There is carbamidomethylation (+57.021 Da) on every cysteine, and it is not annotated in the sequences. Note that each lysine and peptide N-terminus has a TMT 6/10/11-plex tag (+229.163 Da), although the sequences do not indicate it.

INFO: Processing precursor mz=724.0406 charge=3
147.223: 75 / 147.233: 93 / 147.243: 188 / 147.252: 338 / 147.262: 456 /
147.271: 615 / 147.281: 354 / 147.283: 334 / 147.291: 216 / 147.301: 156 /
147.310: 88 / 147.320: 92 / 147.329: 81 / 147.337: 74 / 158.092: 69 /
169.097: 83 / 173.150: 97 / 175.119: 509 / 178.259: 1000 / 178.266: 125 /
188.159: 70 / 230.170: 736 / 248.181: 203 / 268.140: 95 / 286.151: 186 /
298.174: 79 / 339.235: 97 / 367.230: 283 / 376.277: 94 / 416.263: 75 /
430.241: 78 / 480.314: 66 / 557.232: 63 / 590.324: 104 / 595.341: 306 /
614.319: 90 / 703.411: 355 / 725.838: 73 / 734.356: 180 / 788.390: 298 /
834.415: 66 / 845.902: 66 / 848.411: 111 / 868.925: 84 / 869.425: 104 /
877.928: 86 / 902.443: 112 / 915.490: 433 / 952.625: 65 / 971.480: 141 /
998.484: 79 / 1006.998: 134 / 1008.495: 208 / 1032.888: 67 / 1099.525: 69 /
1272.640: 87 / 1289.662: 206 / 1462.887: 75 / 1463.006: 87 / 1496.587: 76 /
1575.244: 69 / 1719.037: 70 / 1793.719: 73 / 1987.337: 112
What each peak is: 158.092 [y1-17], 175.119 [y1], 230.170 [tag ion], 286.151 [y2-17], 298.174 [b3^2+], 339.235 [a1], 367.230 [b1], 416.263 [y3], 480.314 [b2], 590.324 [y5], 595.341 [b3], 703.411 [y6], 725.838 [b11-17^2+], 734.356 [b11^2+], 788.390 [y14^2+], 834.415 [b13^2+], 845.902 [y15^2+], 868.925 [b14-18^2+], 869.425 [b14-17^2+], 877.928 [b14^2+], 902.443 [y16^2+], 915.490 [y8], 1099.525 [b8]
Putative IDs:
#1 HLDSSSNERPDISSIQR, firm, 99%
PTMs: only the fixed ones
Monoisotopic mass: 2169.0977 Da
Precursor mass error: +1.0 ppm
Intensity explained: 39%
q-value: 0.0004
Neutral mass: 2169.100 Da
Order taken from the database: S4-E8, P10-D11, I15-Q16

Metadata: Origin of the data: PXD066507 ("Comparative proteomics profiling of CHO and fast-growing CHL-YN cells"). The sample was taken from Cricetulus griseus. The study compares the proteomes of antibody-producing Chinese hamster lung (CHL-YN) cells, antibody-producing CHO-K1 cells and Chinese hamster lung tissue. The aim is to find which features of the fast-growing CHL-YN host come from the tissue and which are unique to the cell line. Biological triplicates of each group were TMT10plex-labelled, pooled and fractionated into 24 fractions, so each run holds all groups. Sample details: tmt channels: CHO-K1-IgG cells, CHL-YN-IgG cells, lung tissue (triplicates); fraction: 23. Peptides were produced with trypsin as the protease. Acquired on Orbitrap Fusion Lumos with HCD.